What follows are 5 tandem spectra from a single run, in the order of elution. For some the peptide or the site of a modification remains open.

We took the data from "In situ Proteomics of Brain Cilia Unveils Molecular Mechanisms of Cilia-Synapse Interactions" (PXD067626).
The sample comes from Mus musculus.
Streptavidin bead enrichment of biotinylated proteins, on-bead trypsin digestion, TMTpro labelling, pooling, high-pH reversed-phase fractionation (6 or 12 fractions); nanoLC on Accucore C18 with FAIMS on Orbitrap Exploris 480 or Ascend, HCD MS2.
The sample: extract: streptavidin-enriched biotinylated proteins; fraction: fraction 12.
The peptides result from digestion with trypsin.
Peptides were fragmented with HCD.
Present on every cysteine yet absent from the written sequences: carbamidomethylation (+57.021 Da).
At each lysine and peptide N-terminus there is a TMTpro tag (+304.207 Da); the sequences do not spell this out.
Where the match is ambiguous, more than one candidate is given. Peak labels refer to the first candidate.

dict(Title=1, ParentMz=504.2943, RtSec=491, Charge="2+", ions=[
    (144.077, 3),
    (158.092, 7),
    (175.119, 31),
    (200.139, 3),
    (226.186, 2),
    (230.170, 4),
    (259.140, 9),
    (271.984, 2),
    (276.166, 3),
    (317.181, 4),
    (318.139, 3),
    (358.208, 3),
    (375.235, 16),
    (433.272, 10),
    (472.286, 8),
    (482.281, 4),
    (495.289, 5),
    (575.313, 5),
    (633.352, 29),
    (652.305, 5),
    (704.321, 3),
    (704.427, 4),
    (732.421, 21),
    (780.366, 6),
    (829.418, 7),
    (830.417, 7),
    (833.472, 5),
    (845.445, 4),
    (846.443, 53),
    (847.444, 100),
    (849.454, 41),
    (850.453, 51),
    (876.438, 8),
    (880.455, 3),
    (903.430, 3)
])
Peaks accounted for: none
Leading candidate: not identified

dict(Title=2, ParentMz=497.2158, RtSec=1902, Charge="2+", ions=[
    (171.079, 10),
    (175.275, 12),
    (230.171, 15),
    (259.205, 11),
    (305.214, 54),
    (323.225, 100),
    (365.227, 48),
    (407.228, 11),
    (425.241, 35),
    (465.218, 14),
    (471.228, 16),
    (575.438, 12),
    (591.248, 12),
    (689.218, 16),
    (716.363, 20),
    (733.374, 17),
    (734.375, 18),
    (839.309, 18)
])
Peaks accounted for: none
Leading candidate: unknown

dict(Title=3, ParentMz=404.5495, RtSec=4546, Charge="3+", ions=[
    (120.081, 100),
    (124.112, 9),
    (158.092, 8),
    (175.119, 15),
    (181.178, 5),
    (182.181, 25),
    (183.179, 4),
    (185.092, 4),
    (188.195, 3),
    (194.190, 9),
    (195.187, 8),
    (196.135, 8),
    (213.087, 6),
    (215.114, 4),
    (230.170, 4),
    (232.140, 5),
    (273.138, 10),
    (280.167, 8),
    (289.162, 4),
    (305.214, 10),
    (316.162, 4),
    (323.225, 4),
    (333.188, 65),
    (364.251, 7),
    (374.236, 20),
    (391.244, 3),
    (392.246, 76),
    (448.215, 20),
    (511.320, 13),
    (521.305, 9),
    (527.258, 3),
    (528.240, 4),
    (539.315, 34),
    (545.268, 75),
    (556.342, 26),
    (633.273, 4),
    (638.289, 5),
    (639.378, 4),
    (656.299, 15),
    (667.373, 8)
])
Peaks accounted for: y1 +R (175.119) | y2 +G (232.140) | y3 +T (333.188) | y4 +D (448.215) | y5 +P (545.268) | y5(2+) (273.138) | b1 +S (392.246) | b2 +F (539.315) | b3 +Q (667.373) | y1-17 (158.092) | y2-17 (215.114) | y3-17 (316.162) | y5-18 (527.258) | y5-17 (528.240) | y6-17 (656.299) | b2-18 (521.305) | a1 (364.251) | a2 (511.320) | a3 (639.378) | int(PD-28) (185.092) | int(PD) (213.087) | imm. F (120.081) | intact tag (305.214)
Leading candidate: SFQPDTGR (0.99)

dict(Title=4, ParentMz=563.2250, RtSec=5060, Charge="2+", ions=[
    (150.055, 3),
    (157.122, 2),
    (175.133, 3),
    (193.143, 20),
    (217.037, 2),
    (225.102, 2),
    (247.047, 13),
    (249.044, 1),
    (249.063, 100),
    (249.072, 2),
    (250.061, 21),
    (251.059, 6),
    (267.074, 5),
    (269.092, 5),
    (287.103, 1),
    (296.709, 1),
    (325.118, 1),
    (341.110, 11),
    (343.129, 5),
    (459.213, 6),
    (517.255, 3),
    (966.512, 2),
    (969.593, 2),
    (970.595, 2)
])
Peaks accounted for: none
Leading candidate: unknown

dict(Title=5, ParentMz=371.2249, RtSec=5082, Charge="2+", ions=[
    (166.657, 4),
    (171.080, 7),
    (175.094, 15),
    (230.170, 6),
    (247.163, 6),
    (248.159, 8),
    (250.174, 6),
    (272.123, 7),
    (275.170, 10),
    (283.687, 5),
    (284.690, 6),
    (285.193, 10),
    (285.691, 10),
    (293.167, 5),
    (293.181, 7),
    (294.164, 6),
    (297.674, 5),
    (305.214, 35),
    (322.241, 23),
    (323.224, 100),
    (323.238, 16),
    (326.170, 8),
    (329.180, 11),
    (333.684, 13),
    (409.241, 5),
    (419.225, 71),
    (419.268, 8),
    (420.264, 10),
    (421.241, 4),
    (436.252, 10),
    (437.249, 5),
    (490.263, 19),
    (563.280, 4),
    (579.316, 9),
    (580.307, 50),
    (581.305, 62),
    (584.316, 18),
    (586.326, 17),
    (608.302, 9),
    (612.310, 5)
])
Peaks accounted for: none
Leading candidate: no confident match